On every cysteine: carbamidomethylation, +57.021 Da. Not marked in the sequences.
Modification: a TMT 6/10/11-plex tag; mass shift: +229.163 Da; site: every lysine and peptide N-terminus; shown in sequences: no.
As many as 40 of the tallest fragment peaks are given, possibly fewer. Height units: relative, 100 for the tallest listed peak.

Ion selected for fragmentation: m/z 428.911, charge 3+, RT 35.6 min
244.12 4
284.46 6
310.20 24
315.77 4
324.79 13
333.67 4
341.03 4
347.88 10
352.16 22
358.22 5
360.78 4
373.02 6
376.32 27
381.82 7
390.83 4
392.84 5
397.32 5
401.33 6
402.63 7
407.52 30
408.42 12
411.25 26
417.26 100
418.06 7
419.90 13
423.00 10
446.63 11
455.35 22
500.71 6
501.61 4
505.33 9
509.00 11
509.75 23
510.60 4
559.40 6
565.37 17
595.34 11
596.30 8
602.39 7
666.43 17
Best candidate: SFTTNEK (very strong)
Molecular formula: C51[13C]8H95N11[15N]2O18 | Monoisotopic mass: 1283.7127 Da | Matched intensity: 34% | Bonds covered: 5 of 6 | Source protein: Tripartite motif-containing protein 29 (TRIM29, Q14134) | Residues: 301-307 | Taxon: Homo sapiens | Observed mass: 1283.711 Da | Order not shown by the fragments: S1-F2
Peak labels: 376.32 = y1; 411.25 = y5^2; 310.20 = y3^2; 455.35 = b6^2; 565.37 = b3; 666.43 = b4; 324.79 = b4-H2O^2; 423.00 = precursor-H2O^3; 505.33 = y2; 602.39 = y3-NH3; 390.83 = b5^2; 360.78 = y4^2

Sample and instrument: Origin (species): Homo sapiens. Recorded for this sample: fraction: 5. Enzymatic digestion was performed using trypsin. How were the spectra acquired? On Orbitrap Fusion Lumos, using CID. Fragment m/z values are accurate only to about 0.5.